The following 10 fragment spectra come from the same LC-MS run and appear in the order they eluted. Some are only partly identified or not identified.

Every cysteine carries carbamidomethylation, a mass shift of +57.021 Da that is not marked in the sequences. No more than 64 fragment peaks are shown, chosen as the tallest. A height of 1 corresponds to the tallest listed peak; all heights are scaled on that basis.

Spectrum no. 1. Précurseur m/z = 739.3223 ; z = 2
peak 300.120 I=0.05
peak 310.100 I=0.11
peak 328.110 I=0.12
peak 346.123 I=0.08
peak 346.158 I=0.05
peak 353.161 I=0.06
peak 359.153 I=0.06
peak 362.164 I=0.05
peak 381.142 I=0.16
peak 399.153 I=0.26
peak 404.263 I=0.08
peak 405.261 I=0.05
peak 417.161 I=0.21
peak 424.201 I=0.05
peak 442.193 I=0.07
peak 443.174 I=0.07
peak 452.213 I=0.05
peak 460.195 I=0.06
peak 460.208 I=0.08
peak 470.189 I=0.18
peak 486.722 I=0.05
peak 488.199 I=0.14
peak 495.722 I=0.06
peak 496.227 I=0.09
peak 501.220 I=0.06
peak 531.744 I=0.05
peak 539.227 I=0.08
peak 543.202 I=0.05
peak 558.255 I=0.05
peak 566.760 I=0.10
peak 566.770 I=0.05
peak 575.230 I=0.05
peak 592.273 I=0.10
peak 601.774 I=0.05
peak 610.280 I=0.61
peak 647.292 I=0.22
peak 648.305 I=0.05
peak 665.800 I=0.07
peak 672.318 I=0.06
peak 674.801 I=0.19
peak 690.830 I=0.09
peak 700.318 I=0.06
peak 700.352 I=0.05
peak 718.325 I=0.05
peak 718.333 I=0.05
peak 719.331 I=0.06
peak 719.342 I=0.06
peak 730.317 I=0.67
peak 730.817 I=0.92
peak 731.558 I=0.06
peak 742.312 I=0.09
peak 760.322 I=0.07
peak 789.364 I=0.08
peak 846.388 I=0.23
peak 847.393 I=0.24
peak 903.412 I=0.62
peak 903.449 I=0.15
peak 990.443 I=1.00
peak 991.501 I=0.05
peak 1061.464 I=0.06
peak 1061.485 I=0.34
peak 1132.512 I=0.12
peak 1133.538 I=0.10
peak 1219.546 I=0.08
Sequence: EESAASGGAAY(ph)TKR [99%]
Theoretical neutral mass: 1476.6246 Da | Precursor error: +3.7 ppm | Cleavages seen: 11 of 13 | Organism: Homo sapiens
Identified fragments:
m/z 404.263: y3
m/z 647.292: y4
m/z 718.325: y5
m/z 789.364: y6
m/z 846.388: y7
m/z 903.412: y8
m/z 452.213: y8^2+
m/z 990.443: y9
m/z 495.722: y9^2+
m/z 1061.485: y10
m/z 1132.512: y11
m/z 566.760: y11^2+
m/z 1219.546: y12
m/z 610.280: y12^2+
m/z 674.801: y13^2+
m/z 346.123: b3
m/z 417.161: b4
m/z 488.199: b5
m/z 575.230: b6
m/z 760.322: b9
m/z 700.318: y5-18
m/z 486.722: y9-18^2+
m/z 558.255: y11-17^2+
m/z 601.774: y12-17^2+
m/z 665.800: y13-18^2+
m/z 328.110: b3-18
m/z 399.153: b4-18
m/z 470.189: b5-18
m/z 742.312: b9-18
m/z 730.317: prec-18^2+
m/z 730.817: prec-17^2+
m/z 847.393: y7 isotope

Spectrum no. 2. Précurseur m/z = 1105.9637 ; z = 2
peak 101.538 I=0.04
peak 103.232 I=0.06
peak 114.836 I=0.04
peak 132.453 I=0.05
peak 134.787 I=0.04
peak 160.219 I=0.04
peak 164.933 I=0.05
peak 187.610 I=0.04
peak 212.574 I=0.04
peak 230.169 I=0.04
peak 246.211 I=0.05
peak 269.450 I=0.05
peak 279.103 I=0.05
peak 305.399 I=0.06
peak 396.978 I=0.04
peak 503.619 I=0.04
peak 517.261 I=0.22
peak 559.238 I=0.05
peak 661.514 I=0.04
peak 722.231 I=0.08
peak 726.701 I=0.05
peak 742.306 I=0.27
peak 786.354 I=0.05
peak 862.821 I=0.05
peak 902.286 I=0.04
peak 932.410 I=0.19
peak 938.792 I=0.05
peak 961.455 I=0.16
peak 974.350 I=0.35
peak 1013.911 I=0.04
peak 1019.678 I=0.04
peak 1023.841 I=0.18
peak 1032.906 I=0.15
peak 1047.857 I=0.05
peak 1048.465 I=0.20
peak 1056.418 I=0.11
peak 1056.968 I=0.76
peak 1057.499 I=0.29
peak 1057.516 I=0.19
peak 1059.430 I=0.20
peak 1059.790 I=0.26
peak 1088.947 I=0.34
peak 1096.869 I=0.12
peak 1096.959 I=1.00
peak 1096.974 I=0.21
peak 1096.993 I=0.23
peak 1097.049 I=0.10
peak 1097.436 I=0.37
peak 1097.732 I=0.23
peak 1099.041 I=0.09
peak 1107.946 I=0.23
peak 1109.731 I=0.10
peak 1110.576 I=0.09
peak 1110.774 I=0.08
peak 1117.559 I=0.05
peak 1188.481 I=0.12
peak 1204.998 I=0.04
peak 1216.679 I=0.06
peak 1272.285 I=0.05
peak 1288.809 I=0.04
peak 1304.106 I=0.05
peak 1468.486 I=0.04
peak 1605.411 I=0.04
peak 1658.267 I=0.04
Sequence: QRGSETGSET(ph)HESDLAPSDK [55%]; else QRGSETGSETHES(ph)DLAPSDK [15%]; else QRGS(ph)ETGSETHESDLAPSDK [10%]
The doubt is over which residue is modified.
Identified fragments (first sequence):
m/z 517.261: y5
m/z 961.455: y9
m/z 932.410: b9
m/z 1032.906: b19^2+
m/z 742.306: b14-98^2+
m/z 1056.968: prec-98^2+
m/z 1096.959: prec-18^2+
m/z 1097.436: prec-17^2+

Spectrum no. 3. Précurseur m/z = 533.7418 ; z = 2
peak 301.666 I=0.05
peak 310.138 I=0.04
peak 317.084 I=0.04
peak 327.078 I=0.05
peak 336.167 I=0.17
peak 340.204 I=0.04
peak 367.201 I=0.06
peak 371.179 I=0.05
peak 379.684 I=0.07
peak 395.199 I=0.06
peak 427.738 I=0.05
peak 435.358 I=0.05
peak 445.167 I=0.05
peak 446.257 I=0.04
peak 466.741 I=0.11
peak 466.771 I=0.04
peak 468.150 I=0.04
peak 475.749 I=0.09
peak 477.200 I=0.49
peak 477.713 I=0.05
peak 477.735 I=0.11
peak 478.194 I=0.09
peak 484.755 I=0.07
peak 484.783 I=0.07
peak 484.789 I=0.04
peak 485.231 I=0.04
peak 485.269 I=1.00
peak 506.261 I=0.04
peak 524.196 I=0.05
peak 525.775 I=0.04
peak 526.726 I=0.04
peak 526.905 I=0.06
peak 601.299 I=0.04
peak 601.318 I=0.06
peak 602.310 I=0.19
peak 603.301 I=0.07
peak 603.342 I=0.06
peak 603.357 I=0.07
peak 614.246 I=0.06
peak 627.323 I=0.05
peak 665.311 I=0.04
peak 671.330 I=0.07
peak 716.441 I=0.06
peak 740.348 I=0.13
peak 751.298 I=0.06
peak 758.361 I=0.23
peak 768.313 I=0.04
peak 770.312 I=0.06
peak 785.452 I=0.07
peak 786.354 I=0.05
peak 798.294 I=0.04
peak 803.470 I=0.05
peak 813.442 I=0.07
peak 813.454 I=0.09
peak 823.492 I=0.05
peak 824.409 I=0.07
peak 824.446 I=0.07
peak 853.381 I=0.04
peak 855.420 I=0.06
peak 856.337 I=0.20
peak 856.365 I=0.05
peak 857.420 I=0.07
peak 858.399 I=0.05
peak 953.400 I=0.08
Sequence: LPSS(ph)PLGCR [99%]
Theoretical neutral mass: 1065.4678 Da | Precursor error: +1.1 ppm | Cleavages seen: 3 of 8 | Organism: Homo sapiens
Identified fragments:
m/z 602.310: y5
m/z 856.337: y7
m/z 953.400: y8
m/z 477.200: y8^2+
m/z 671.330: y6-98
m/z 751.298: y6-18
m/z 336.167: y6-98^2+
m/z 758.361: y7-98
m/z 379.684: y7-98^2+
m/z 855.420: y8-98
m/z 367.201: b4-98
m/z 484.755: prec-98^2+

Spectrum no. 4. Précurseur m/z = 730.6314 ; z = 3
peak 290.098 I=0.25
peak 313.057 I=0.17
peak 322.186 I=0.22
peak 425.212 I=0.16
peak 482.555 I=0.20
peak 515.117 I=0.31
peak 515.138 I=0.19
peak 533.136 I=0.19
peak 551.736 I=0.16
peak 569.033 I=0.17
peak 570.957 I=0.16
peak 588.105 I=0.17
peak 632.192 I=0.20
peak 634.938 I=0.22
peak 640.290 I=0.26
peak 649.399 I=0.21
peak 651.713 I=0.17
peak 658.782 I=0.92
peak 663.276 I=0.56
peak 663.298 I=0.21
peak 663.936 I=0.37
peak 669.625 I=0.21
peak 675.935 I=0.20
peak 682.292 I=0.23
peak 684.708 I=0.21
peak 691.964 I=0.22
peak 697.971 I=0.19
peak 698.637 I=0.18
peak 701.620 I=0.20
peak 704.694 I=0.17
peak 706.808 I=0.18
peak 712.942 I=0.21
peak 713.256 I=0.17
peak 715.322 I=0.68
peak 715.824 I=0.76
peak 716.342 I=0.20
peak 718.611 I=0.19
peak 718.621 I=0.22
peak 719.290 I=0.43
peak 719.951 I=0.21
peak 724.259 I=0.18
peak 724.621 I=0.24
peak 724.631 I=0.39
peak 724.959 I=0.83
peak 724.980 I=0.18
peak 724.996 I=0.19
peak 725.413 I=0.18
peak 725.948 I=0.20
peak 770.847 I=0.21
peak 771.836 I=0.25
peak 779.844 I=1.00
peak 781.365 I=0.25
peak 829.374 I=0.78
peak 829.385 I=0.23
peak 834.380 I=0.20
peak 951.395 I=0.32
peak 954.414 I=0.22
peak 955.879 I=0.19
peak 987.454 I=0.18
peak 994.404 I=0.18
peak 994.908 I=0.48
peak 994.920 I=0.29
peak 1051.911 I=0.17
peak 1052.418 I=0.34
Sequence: SDSY(ph)VELSQY(ph)RDQHFR [98%]
Theoretical neutral mass: 2188.8616 Da | Precursor error: +4.9 ppm | Cleavages seen: 8 of 15 | Organism: Homo sapiens
Identified fragments:
m/z 322.186: y2
m/z 658.782: y9^2+
m/z 715.322: y10^2+
m/z 779.844: y11^2+
m/z 829.374: y12^2+
m/z 994.404: y14^2+
m/z 663.276: y14^3+
m/z 1051.911: y15^2+
m/z 290.098: b3
m/z 533.136: b4
m/z 632.192: b5
m/z 706.808: y10-17^2+
m/z 770.847: y11-18^2+
m/z 515.117: b4-18
m/z 697.971: prec-98^3+
m/z 724.621: prec-18^3+
m/z 724.959: prec-17^3+
m/z 715.824: y10^2+ isotope
m/z 1052.418: y15^2+ isotope

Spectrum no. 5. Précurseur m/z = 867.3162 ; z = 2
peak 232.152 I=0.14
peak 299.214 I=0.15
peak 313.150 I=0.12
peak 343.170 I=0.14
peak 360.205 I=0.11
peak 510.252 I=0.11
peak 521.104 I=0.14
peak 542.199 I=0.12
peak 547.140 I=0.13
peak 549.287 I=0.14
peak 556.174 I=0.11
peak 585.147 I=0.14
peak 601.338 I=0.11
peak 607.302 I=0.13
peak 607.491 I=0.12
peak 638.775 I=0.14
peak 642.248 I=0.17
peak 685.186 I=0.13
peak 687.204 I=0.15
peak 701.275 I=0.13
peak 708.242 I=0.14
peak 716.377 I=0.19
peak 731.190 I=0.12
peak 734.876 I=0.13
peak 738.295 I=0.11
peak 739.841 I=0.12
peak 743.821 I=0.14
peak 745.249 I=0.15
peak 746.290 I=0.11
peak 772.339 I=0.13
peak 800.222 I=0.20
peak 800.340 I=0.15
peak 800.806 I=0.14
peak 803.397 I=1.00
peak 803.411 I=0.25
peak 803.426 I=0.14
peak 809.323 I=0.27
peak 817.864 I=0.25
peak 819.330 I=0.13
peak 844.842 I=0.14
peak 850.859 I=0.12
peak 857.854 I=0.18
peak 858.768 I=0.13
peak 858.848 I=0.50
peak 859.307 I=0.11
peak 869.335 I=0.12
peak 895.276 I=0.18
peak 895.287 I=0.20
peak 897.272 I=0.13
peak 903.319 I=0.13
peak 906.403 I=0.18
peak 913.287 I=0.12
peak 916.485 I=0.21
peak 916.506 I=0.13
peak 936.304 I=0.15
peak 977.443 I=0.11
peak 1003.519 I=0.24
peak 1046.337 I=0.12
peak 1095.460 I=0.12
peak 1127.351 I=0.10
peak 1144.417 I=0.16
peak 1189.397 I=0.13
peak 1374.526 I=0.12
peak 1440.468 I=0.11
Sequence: FFCSSDSTDCVS(ph)NK [25%]; else FFCSS(ph)DSTDCVSNK [10%]; else FFCSSDS(ph)TDCVSNK [10%]; else FFCSSDST(ph)DCVSNK [5%]
The doubt is over which residue is modified.
Identified fragments (first sequence):
m/z 903.319: y7
m/z 542.199: b4
m/z 1189.397: b10-18

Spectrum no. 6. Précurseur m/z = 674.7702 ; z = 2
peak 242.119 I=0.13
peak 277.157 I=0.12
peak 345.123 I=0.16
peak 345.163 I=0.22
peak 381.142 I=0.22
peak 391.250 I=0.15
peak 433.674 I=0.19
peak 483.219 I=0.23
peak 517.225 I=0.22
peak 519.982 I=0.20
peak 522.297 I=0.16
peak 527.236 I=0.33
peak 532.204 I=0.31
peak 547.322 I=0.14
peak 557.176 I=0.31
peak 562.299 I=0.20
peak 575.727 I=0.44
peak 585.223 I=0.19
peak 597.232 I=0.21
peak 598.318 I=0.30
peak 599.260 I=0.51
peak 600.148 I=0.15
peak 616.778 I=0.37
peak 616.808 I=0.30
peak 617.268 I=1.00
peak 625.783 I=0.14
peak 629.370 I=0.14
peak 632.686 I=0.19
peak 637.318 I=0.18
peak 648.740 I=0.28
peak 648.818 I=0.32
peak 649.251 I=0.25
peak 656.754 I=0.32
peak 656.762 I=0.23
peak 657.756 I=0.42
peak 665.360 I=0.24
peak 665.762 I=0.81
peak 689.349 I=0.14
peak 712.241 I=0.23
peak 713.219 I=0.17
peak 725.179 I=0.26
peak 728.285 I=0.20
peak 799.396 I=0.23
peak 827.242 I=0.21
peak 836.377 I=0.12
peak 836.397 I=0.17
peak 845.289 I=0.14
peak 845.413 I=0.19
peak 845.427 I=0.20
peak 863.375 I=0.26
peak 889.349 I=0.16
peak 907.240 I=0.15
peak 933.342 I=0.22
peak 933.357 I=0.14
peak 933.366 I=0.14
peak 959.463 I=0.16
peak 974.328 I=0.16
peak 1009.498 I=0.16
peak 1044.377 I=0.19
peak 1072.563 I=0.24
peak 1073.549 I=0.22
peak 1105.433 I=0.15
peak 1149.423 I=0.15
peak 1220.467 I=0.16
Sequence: QASES(ph)EDDFIK [90%]
Theoretical neutral mass: 1347.5232 Da | Precursor error: +2.0 ppm | Cleavages seen: 5 of 10 | Organism: Homo sapiens
Identified fragments:
m/z 637.318: y5
m/z 933.357: y7
m/z 1149.423: y9
m/z 1220.467: y10
m/z 827.242: b7
m/z 625.783: prec-98^2+
m/z 665.762: prec-18^2+

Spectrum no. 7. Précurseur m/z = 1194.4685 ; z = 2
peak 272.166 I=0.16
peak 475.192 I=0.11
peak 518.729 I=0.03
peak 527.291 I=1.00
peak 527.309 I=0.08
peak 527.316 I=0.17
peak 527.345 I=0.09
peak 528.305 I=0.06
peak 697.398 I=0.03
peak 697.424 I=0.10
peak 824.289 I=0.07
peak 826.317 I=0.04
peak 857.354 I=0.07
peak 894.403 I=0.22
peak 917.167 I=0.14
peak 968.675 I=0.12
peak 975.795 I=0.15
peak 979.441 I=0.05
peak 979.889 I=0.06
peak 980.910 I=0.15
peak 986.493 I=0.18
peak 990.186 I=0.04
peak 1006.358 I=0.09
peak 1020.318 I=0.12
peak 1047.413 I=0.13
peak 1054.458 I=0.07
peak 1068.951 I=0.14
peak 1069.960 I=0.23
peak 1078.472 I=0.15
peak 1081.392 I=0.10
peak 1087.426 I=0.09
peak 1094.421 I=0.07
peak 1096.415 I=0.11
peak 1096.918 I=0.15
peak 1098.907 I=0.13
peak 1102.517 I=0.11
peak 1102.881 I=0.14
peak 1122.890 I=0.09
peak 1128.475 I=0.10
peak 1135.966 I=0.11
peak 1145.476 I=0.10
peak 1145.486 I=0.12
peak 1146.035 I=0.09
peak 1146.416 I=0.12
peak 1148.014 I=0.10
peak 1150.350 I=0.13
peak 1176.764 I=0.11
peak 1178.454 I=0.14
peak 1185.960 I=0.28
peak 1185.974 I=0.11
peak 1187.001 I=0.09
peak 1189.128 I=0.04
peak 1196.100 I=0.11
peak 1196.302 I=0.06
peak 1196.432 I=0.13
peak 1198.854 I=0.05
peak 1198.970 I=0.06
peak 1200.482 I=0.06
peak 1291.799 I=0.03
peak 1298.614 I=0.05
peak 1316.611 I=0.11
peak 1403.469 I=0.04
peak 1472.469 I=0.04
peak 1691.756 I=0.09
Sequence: SNCLGTDEDS(ph)QDSSDGIPSAPR [35%]; else SNCLGT(ph)DEDSQDSSDGIPSAPR [15%]; else S(ph)NCLGTDEDSQDSSDGIPSAPR [5%]
The doubt is over which residue is modified.
Identified fragments (first sequence):
m/z 527.291: y5
m/z 697.398: y7
m/z 986.493: y10
m/z 475.192: b4
m/z 1298.614: y13-98
m/z 1472.469: b13-17
m/z 1145.476: prec-98^2+
m/z 1185.960: prec-17^2+

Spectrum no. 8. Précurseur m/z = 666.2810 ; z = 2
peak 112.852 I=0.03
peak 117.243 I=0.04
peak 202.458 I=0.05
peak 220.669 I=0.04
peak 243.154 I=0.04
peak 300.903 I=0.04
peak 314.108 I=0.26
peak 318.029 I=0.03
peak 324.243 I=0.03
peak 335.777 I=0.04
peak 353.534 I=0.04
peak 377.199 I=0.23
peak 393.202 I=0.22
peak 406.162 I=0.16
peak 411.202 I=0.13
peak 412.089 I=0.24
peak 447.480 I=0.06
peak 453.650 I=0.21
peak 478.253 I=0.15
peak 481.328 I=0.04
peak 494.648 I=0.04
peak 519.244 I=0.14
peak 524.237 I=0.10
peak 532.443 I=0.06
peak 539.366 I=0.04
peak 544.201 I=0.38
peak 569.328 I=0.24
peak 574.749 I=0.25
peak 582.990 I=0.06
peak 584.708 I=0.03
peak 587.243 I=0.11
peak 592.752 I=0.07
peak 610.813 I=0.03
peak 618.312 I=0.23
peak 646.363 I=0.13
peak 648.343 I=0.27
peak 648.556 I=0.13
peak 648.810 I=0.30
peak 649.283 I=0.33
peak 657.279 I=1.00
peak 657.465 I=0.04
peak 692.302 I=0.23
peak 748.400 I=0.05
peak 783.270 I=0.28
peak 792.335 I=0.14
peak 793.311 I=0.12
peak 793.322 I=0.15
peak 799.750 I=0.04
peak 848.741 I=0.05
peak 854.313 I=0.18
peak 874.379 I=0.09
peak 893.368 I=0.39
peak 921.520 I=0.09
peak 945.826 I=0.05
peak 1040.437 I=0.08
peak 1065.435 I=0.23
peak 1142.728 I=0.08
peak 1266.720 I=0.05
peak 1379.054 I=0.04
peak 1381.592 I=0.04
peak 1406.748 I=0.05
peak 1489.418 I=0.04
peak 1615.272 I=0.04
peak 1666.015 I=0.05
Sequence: FGSFTY(ph)ATTEK [98%]
Theoretical neutral mass: 1330.5482 Da | Precursor error: -0.6 ppm | Cleavages seen: 6 of 10 | Organism: Homo sapiens
Identified fragments:
m/z 377.199: y3
m/z 478.253: y4
m/z 893.368: y7
m/z 1040.437: y8
m/z 592.752: y10^2+
m/z 783.270: b6
m/z 854.313: b7
m/z 657.279: prec-18^2+

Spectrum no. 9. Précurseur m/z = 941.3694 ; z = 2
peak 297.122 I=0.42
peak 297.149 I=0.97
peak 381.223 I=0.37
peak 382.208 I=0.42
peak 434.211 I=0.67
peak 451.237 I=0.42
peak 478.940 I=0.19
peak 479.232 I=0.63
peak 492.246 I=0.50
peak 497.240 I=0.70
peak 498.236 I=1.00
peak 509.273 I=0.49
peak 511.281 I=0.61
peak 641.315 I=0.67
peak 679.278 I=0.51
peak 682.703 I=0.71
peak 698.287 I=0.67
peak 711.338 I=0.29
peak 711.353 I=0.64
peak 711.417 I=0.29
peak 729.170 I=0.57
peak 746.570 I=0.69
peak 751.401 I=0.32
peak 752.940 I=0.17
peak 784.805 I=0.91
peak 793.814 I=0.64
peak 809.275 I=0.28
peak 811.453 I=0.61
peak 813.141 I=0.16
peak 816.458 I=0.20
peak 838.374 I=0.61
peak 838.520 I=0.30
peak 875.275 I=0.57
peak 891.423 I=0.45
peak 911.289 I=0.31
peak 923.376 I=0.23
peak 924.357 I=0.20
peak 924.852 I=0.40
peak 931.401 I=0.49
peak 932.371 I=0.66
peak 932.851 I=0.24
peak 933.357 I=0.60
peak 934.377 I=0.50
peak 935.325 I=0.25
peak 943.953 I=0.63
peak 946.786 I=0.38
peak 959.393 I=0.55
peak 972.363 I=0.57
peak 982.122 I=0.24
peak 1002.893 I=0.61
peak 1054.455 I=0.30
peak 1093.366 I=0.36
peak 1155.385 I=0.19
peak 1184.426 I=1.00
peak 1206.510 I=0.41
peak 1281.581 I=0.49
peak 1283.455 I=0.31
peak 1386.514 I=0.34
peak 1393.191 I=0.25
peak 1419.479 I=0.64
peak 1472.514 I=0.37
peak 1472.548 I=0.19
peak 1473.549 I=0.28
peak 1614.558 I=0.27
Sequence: (pyro)-QGQISSNY(ph)DDAMQFSK [85%]
Theoretical neutral mass: 1880.7288 Da | Precursor error: -2.4 ppm | Cleavages seen: 6 of 15 | Organism: Homo sapiens
Identified fragments:
m/z 509.273: y4
m/z 711.353: y6
m/z 1184.426: y9
m/z 1472.548: y12
m/z 297.122: b3
m/z 497.240: b5
m/z 492.246: y4-17
m/z 784.805: y13-17^2+
m/z 479.232: b5-18
m/z 932.371: prec-18^2+
m/z 932.851: prec-17^2+
m/z 1473.549: y12 isotope

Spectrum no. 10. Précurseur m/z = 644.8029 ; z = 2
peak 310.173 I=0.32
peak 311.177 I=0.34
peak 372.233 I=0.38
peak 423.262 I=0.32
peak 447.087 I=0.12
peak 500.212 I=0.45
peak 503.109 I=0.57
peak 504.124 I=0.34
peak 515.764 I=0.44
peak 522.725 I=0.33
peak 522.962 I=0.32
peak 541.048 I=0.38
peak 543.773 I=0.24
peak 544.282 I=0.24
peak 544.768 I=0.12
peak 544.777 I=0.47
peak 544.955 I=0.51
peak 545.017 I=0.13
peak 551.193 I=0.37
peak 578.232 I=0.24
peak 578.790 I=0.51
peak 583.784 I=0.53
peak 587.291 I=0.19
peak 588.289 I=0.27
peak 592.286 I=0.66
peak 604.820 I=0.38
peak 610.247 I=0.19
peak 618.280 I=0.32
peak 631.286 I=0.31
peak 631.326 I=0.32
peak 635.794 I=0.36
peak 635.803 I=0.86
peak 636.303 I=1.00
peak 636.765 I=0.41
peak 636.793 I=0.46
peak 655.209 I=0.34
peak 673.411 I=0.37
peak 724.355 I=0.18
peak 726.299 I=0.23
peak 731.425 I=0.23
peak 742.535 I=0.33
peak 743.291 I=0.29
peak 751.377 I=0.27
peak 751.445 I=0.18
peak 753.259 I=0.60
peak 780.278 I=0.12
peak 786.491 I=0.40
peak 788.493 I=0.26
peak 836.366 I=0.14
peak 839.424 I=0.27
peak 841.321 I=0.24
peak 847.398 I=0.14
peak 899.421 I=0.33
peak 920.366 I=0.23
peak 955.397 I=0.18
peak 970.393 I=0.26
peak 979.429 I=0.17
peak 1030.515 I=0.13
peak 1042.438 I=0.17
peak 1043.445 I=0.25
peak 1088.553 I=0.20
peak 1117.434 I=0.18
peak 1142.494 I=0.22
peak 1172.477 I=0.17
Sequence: DSGY(ph)LHLLYK [99%]
Theoretical neutral mass: 1287.5901 Da | Precursor error: +0.9 ppm | Cleavages seen: 8 of 9 | Organism: Homo sapiens
Identified fragments:
m/z 310.173: y2
m/z 423.262: y3
m/z 673.411: y5
m/z 786.491: y6
m/z 543.773: y8^2+
m/z 587.291: y9^2+
m/z 503.109: b4
m/z 753.259: b6
m/z 979.429: b8
m/z 1142.494: b9
m/z 635.794: prec-18^2+

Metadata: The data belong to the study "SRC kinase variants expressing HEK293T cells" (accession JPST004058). The biological material was derived from Homo sapiens. Experimental condition: strain: HEK293T; material: cell lysate; extract: TiO2 phosphopeptide enrichment. Peptides were produced with trypsin as the protease.